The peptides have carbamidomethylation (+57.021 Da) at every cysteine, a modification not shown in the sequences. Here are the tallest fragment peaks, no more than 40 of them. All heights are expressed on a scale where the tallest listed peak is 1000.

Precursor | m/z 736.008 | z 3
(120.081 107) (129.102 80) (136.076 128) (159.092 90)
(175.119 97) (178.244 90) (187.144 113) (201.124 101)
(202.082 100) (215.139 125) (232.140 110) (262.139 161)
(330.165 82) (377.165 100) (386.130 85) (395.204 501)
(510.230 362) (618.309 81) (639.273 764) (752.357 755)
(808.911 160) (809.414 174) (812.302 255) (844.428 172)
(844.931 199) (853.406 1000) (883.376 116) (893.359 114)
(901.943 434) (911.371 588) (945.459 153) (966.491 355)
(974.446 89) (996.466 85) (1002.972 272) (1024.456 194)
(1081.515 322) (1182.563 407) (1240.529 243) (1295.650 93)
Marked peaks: nothing assigned
Ranked matches: unidentified

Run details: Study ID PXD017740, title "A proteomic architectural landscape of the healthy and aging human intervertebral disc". The sample under study is from Homo sapiens. The sample was digested using trypsin. Measured on Orbitrap Fusion Lumos (HCD).